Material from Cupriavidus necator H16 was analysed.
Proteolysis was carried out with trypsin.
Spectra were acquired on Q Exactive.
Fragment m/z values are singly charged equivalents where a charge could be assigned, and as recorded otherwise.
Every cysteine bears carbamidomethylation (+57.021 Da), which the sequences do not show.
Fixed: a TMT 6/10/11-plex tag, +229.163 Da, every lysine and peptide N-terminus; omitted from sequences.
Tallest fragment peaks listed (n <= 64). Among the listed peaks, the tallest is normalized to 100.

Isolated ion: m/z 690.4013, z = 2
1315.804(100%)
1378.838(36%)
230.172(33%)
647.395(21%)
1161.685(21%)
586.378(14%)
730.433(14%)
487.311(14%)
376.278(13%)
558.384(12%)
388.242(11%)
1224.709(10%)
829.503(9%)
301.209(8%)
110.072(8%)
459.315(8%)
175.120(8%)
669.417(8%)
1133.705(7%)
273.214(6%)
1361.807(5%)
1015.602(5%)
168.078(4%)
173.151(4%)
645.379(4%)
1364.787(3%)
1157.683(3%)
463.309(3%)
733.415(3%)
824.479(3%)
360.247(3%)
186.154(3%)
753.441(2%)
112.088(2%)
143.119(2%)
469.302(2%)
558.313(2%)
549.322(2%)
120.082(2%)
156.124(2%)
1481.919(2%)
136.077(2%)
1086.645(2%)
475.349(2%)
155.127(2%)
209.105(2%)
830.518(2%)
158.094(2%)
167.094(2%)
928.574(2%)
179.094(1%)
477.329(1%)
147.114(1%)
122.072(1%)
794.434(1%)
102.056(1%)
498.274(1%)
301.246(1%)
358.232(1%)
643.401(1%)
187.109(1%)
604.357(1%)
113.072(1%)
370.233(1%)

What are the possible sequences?
1. ASVVM(ox)PSSK: 0.99

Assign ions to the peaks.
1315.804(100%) [unknown]
1378.838(36%) [unknown]
230.172(33%) [tag ion]
647.395(21%) [y4]
1161.685(21%) [unknown]
586.378(14%) [b4]
730.433(14%) [y5-64]
487.311(14%) [b3]
376.278(13%) [y1]
558.384(12%) [a4]
388.242(11%) [b2]
1224.709(10%) [unknown]
829.503(9%) [y6-64]
301.209(8%) [b1]
110.072(8%) [unknown]
459.315(8%) [a3]
175.120(8%) [unknown]
669.417(8%) [b5-64]
1133.705(7%) [unknown]
273.214(6%) [a1]
1361.807(5%) [unknown]
1015.602(5%) [y8-64]
168.078(4%) [unknown]
173.151(4%) [unknown]
645.379(4%) [unknown]
1364.787(3%) [unknown]
1157.683(3%) [unknown]
463.309(3%) [y2]
733.415(3%) [b5]
824.479(3%) [unknown]
360.247(3%) [a2]
186.154(3%) [unknown]
753.441(2%) [unknown]
112.088(2%) [unknown]
143.119(2%) [unknown]
469.302(2%) [b3-18]
558.313(2%) [unknown]
549.322(2%) [unknown]
120.082(2%) [unknown]
156.124(2%) [unknown]
1481.919(2%) [unknown]
136.077(2%) [unknown]
1086.645(2%) [unknown]
475.349(2%) [unknown]
155.127(2%) [unknown]
209.105(2%) [unknown]
830.518(2%) [unknown]
158.094(2%) [unknown]
167.094(2%) [unknown]
928.574(2%) [y7-64]
179.094(1%) [unknown]
477.329(1%) [unknown]
147.114(1%) [unknown]
122.072(1%) [unknown]
794.434(1%) [y5]
102.056(1%) [unknown]
498.274(1%) [unknown]
301.246(1%) [unknown]
358.232(1%) [unknown]
643.401(1%) [unknown]
187.109(1%) [unknown]
604.357(1%) [unknown]
113.072(1%) [unknown]
370.233(1%) [b2-18]

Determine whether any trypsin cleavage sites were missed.
None.

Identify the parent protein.
Small ribosomal subunit protein uS8 (rpsH, Q0K633), residues 23 to 31.

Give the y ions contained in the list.
y1, y2, y4 and y5.

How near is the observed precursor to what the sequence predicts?
The computed m/z is 690.4021; the error is therefore -1.1 ppm.